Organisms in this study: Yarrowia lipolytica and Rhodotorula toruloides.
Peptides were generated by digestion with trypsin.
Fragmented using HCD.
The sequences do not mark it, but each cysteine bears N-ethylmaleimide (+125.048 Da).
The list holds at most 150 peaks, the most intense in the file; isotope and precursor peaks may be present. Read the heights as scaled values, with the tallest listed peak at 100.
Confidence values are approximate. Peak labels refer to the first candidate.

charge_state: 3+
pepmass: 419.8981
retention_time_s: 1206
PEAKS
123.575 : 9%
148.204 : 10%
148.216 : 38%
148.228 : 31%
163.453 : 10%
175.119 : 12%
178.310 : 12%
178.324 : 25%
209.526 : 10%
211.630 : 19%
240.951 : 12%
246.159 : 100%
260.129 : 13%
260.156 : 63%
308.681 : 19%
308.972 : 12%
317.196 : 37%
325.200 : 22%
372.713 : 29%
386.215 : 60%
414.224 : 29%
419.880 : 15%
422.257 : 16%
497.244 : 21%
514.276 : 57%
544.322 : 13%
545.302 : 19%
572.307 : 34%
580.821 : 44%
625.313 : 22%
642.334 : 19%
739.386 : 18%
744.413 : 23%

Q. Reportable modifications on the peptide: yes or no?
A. No modification to report.

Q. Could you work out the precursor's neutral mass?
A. Using (m/z − 1.00728) × 3, the mass is 1256.672 Da.

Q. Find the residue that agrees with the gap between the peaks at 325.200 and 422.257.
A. They sit 97.057 apart, and that matches proline (P) (residue mass 97.053).

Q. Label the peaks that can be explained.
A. 175.119 is y1 | 211.630 is b4^2 | 260.156 is b5^2 | 308.681 is b6^2 | 325.200 is b3 | 372.713 is b7^2 | 386.215 is y4 | 414.224 is precursor-NH3^3 | 422.257 is b4 | 497.244 is y5-NH3 | 514.276 is y5 | 545.302 is y10^2 | 572.307 is y11-NH3^2 | 580.821 is y11^2 | 625.313 is y6-NH3 | 642.334 is y6 | 739.386 is y7 | 744.413 is b7

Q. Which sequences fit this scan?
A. PARPPPQQGGPR
Reliability: 0.99

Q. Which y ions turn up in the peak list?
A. y1, y4, y5, y6, y7, y10 and y11.